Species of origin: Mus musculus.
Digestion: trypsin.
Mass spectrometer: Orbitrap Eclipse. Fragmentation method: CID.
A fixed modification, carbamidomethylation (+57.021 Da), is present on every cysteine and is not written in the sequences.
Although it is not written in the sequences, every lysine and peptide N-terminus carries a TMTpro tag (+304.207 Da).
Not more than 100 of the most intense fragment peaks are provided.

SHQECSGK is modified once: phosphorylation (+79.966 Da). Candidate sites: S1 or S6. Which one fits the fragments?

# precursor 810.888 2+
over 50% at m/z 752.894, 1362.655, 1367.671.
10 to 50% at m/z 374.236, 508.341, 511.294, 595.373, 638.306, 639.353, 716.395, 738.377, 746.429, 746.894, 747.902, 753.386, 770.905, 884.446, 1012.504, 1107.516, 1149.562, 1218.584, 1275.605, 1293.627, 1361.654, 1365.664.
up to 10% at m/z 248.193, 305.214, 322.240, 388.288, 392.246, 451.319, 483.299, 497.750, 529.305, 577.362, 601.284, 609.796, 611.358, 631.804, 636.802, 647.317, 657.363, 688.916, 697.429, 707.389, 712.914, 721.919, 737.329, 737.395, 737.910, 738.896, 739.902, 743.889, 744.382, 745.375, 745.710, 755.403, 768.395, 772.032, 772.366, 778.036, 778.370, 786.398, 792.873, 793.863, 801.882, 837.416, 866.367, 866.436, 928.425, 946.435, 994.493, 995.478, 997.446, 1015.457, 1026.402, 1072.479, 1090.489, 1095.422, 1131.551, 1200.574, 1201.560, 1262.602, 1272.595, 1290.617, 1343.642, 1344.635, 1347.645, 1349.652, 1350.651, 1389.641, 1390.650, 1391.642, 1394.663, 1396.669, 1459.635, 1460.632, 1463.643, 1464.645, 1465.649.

The modification is on S1: S[Phospho]HQECSGK. y5 at 884.446, y6 at 1012.504 and y7 at 1149.562: consistent with S1, not with S6.

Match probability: 0.99
Peak identities: whole tag 305.21 | y1 451.32 | y6-H2O++ 497.75 | y2 508.34 | b2-H3PO4 511.29 | y3-H2O 577.36 | y3 595.37 | b3-H3PO4 639.35 | b3 737.33 | y4-H2O 737.40 | y4-NH3 738.38 | y4 755.40 | b4-H3PO4 768.40 | precursor-H2O++ 801.88 | b4 866.37 | y5-H2O 866.44 | y5 884.45 | b5-H3PO4 928.43 | y6-H2O 994.49 | y6-NH3 995.48 | y6 1012.50 | b6-H3PO4 1015.46 | b5 1026.40 | b7-H3PO4 1072.48 | b6-H2O 1095.42 | y7-H2O 1131.55 | y7 1149.56